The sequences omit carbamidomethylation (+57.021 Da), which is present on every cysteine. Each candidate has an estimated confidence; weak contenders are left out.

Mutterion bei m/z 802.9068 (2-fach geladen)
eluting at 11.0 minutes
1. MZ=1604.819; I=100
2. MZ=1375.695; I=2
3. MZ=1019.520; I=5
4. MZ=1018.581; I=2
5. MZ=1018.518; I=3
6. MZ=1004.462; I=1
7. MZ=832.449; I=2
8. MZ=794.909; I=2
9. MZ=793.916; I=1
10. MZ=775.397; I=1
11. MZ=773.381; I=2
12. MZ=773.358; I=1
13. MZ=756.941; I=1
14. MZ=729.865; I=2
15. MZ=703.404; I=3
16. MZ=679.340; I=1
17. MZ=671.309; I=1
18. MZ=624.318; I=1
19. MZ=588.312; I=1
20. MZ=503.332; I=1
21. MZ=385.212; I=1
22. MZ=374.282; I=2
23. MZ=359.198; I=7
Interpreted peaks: y3 +KVK 374.282, y4 +E 503.332, y6 +AE 703.404, y7 +E 832.449, y9 +GE 1018.518, y12 +EVE 1375.695, b3 +TKE 359.198, b7 773.381, b13 2+ 729.865, y12-H2O 2+ 679.340, b12-H2O 2+ 671.309, parent-H2O 2+ 793.916, parent 1604.819
Likeliest peptide: TKEVEGEEAEEKVK (prob. 90%)
Modified residues: none
Molecular formula: C67H113N17O28
Calculated mass: 1603.7941 Da
Explained intensity: 88%
Bond coverage: 8 of 13
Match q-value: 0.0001
Neutral mass: 1603.799 Da

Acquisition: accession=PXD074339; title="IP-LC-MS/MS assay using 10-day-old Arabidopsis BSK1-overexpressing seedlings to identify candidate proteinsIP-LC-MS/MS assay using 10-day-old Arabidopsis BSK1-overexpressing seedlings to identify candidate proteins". The sample comes from Arabidopsis thaliana. Digestion protease: trypsin. The spectra come from timsTOF Pro, and fragmentation was by CID.